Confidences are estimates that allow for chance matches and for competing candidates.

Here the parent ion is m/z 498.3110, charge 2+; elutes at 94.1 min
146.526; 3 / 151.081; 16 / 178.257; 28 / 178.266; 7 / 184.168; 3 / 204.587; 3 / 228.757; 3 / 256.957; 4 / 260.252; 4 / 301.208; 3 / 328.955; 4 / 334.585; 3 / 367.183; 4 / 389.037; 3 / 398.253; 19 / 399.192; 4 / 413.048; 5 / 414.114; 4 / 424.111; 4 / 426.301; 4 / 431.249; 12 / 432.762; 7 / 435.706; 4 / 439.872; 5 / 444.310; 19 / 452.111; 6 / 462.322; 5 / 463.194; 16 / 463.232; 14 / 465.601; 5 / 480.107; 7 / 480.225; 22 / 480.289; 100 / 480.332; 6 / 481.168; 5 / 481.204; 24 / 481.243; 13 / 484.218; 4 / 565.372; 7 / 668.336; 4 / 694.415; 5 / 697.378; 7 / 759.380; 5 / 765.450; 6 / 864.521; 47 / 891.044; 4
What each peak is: 431.25 y4; 565.37 b5; 694.42 b6; 765.45 b7; 864.52 b8
Assignment: IPQLLEAVL, 0.98
Formula: C47H82N10O13; Monoisotopic mass: 994.6063 Da; Bond coverage: 4 of 8; Species: Homo sapiens; Measured neutral mass: 994.607 Da

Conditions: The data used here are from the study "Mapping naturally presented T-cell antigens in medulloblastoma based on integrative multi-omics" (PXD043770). The sample material stems from Homo sapiens. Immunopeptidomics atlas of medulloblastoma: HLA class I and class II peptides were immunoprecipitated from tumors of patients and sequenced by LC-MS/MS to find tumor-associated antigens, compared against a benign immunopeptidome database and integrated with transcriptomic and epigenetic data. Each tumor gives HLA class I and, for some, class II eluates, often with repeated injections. There was no protease digestion in this experiment. Mass spectrometer Orbitrap Fusion Lumos, fragmentation CID.